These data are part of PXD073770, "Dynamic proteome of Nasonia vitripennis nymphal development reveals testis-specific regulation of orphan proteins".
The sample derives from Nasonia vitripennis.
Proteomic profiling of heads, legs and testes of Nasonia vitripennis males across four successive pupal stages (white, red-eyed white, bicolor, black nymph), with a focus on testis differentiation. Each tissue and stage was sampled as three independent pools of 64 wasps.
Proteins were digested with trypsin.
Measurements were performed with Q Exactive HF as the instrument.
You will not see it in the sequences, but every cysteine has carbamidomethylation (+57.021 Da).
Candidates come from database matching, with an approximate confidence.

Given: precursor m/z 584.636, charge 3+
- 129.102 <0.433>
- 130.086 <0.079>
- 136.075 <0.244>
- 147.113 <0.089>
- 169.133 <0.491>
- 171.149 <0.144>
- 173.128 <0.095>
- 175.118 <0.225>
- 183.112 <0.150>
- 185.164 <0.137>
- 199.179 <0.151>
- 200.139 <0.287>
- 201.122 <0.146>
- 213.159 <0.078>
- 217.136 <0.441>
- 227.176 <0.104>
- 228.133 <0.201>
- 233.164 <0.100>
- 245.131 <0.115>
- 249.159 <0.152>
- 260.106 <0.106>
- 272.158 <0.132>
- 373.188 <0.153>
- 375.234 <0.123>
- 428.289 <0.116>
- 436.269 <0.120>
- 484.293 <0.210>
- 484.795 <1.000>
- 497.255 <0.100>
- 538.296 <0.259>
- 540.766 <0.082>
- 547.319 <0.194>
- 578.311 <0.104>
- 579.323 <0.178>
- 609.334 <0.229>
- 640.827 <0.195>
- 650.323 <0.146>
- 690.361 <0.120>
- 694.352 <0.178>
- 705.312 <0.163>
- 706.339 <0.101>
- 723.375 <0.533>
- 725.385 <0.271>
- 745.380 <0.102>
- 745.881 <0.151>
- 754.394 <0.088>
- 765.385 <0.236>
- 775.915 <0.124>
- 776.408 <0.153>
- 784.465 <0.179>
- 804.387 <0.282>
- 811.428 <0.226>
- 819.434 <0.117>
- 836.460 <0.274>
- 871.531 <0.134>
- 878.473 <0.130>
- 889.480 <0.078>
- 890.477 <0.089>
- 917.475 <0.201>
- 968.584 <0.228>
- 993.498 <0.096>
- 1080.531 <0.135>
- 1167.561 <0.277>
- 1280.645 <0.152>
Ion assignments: y1 at 175.12; a2 at 217.14; b2 at 245.13; b3 at 373.19; y8^2 at 497.26; y9^2 at 540.77; y4 at 579.32; y11^2 at 640.83; y12^2 at 690.36; y5 at 694.35; y13-18^2 at 745.38; y13-17^2 at 745.88; y13^2 at 754.39; y6 at 765.39; y7 at 878.47; y8 at 993.50; y9 at 1080.53; y10 at 1167.56; y11 at 1280.65
Assignment: LMQVLSSDLADFKER (prob. 0.99)
Monoisotopic mass: 1750.8924 Da | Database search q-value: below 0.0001 | Precursor neutral mass: 1750.886 Da